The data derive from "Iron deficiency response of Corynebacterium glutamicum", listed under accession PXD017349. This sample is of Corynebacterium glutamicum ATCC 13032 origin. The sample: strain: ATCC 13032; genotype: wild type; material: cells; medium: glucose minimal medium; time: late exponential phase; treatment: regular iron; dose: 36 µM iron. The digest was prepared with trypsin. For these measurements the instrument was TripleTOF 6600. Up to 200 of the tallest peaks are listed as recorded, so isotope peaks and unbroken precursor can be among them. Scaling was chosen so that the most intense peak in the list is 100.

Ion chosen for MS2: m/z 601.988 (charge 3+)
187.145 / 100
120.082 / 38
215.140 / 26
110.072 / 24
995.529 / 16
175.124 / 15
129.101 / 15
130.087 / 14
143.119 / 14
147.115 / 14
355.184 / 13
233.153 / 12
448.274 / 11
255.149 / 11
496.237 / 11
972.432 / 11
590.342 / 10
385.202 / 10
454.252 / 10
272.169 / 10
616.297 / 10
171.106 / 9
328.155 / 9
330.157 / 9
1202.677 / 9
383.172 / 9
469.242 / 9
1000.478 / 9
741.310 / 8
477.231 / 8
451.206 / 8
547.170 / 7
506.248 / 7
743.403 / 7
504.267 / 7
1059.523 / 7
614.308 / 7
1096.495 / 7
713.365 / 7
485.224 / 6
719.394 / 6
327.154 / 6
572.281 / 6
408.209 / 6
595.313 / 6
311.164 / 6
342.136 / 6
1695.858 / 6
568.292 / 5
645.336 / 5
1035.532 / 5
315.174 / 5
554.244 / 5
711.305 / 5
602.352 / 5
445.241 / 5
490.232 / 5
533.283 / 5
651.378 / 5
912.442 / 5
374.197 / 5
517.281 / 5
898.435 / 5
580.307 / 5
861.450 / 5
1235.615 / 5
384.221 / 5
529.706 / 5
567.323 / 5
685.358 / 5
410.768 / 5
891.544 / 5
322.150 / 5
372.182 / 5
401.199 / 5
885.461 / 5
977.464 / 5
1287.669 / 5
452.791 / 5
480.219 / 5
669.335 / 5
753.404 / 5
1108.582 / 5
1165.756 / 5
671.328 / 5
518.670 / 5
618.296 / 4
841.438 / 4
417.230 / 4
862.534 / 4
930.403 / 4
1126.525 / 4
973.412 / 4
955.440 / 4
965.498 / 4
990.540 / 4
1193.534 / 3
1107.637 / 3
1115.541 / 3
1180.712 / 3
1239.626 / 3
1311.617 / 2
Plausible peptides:
#1 TLVSGTHLFEEAATSIK [90%]
PTMs: none
Formula: C80H130N20O27
Monoisotopic mass: 1802.9414 Da
Bonds covered: 6 of 16
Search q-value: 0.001
Source protein: Alanine--tRNA ligase (alaS, Q8NQ22)
Neutral mass: 1802.942 Da
Order not shown by the fragments: T1-L2, V3-H7, L8-E10, T14-I16
Identified fragments:
* 110.072 = H immonium
* 120.082 = F immonium
* 129.101 = y1-H2O
* 130.087 = y1-NH3
* 147.115 = y1
* 187.145 = a2
* 215.140 = b2
* 448.274 = y4
* 590.342 = y6
* 719.394 = y7
* 1108.582 = y10